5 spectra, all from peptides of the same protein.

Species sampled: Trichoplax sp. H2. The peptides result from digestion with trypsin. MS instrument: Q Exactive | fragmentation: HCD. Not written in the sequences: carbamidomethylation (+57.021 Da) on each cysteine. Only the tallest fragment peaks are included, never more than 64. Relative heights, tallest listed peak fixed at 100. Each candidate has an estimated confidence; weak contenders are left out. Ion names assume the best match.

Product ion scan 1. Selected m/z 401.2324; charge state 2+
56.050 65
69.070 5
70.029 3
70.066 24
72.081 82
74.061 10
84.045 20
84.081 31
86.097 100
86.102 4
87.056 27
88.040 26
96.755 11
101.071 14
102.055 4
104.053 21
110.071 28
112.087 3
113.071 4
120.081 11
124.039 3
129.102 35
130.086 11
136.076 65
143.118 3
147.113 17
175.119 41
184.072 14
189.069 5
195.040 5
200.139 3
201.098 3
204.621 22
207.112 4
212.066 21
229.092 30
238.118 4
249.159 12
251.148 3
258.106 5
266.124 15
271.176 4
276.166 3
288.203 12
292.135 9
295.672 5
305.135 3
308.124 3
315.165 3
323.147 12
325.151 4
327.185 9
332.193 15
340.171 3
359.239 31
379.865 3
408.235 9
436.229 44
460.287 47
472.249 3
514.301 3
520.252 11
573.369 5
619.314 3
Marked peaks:
mz,ion
175.119,y1
288.203,y2
359.239,y3
460.287,y4
573.369,y5
229.092,b2
271.176,y2-NH3
212.066,b2-NH3
325.151,b3-NH3
87.056,a1
201.098,a2
74.061,Imm-T
86.097,Imm-L/I
112.087,Imm-R-NH3
Interpretation: NNITAIR
Estimated probability: 0.95
Runners-up: none in contention

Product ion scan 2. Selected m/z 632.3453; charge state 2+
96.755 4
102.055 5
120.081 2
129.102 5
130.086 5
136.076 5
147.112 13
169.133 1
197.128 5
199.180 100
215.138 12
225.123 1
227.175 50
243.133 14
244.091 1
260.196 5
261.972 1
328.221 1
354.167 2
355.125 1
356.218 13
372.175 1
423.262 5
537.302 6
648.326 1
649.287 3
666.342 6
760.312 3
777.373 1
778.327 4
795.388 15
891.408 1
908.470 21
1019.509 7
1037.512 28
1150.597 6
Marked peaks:
mz,ion
147.112,y1
260.196,y2
423.262,y3
537.302,y4
666.342,y5
795.388,y6
908.470,y7
1037.512,y8
1150.597,y9
227.175,b2
356.218,b3
129.102,y1-H2O
130.086,y1-NH3
777.373,y6-H2O
1019.509,y8-H2O
199.180,a2
328.221,a3
215.138,LE-CO internal
225.123,LE-H2O internal
243.133,LE internal
244.091,EN internal
354.167,ELE-H2O internal
372.175,ELE internal
102.055,Imm-E
136.076,Imm-Y
Interpretation: ILELEENYIK
Estimated probability: 0.99
Runners-up: none in contention

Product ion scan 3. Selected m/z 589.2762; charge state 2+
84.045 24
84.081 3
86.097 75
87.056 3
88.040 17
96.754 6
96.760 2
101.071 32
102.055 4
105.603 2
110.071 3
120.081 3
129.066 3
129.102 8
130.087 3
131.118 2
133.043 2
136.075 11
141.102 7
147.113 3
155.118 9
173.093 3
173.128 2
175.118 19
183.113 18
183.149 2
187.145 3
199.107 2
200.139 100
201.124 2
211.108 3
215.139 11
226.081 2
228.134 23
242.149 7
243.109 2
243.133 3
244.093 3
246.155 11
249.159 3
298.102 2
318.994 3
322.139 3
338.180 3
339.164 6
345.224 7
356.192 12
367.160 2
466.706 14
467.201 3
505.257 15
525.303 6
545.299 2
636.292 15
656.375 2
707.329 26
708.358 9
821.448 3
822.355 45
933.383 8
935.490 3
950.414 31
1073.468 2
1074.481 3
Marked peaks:
mz,ion
175.118,y1
246.155,y2
345.224,y3
505.257,y4
636.292,y5
707.329,y6
822.355,y7
950.414,y8
228.134,b2
356.192,b3
933.383,y8-NH3
466.706,y8-H2O++
467.201,y8-NH3++
211.108,b2-NH3
338.180,b3-H2O
339.164,b3-NH3
87.056,a1
200.139,a2
242.149,LQ internal
244.093,QD internal
84.045,Imm-Q-NH3
86.097,Imm-L/I
88.040,Imm-D
101.071,Imm-Q
133.043,Imm-C(cam)
Interpretation: NLQDAMCVAR
Estimated probability: 0.99
Runners-up: none in contention

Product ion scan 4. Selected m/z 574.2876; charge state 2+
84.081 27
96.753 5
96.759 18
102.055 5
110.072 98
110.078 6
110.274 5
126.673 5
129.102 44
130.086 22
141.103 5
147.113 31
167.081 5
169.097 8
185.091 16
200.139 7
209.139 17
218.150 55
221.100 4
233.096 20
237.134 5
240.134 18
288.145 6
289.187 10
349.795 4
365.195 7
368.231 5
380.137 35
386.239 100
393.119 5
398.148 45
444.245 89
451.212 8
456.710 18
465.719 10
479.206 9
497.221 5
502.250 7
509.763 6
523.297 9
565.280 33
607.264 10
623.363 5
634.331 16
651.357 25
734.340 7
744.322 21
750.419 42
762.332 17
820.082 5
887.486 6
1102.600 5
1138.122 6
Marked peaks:
mz,ion
147.113,y1
218.150,y2
289.187,y3
386.239,y4
523.297,y5
651.357,y6
750.419,y7
887.486,y8
444.245,y8++
509.763,y9++
398.148,b3
497.221,b4
762.332,b6
465.719,b8++
129.102,y1-H2O
130.086,y1-NH3
200.139,y2-H2O
368.231,y4-H2O
634.331,y6-NH3
380.137,b3-H2O
479.206,b4-H2O
607.264,b5-H2O
744.322,b6-H2O
456.710,b8-H2O++
102.055,a1
233.096,a2
734.340,a6
565.280,parent-H2O++
141.103,PA-CO internal
169.097,PA internal
209.139,HV-CO internal
237.134,HV internal
240.134,PAA internal
365.195,HVQ internal
502.250,HVQH internal
84.081,Imm-K-NH3
110.072,Imm-H
Interpretation: EMHVQHPAAK
Estimated probability: 0.99
Runners-up: none in contention

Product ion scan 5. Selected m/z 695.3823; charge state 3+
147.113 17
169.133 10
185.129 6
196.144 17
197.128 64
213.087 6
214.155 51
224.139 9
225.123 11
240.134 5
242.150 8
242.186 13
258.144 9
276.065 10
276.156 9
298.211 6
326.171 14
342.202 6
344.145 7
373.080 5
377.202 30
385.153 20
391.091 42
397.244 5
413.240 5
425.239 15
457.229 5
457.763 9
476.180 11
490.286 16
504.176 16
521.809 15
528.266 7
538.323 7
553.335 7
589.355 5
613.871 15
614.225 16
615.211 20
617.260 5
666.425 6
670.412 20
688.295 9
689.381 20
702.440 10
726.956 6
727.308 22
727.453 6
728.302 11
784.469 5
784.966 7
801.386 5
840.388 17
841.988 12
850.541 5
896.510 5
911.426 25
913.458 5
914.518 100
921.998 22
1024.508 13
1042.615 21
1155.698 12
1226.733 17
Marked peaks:
mz,ion
147.113,y1
276.156,y2
377.202,y3
490.286,y4
589.355,y5
702.440,y6
914.518,y8
457.763,y8++
1042.615,y9
521.809,y9++
1155.698,y10
1226.733,y11
613.871,y11++
670.412,y12++
726.956,y13++
784.469,y14++
841.988,y15++
921.998,y16++
242.150,b2
258.144,y2-H2O
896.510,y8-H2O
224.139,b2-H2O
225.123,b2-NH3
385.153,b3-NH3
614.225,b5-H2O
615.211,b5-NH3
727.308,b6-H2O
840.388,b7-H2O
911.426,b8-H2O
1024.508,b9-H2O
214.155,a2
689.381,parent-H2O+++
185.129,IA internal
213.087,PD internal
242.186,LK internal
276.065,CD internal
298.211,IIA internal
326.171,PDL internal
342.202,DII internal
344.145,DDI internal
391.091,CDD internal
413.240,DIIA internal
425.239,PDLV internal
457.229,DDII internal
504.176,ICDD internal
538.323,PDLVI internal
727.453,y13++ M+1
784.966,y14++ M+1
Interpretation: QICDDIIALKPDLVITEK
Estimated probability: 0.99
Runners-up: none in contention

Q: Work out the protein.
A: T-complex protein 1 subunit gamma (TRIADDRAFT_50033, B3RS97, Trichoplax adhaerens).

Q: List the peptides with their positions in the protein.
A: EMHVQHPAAK (67-76), ILELEENYIK (266-275), QICDDIIALKPDLVITEK (276-293), NNITAIR (306-312), NLQDAMCVAR (389-398).

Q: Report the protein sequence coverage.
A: Out of 537 residues, 55; that is 10%.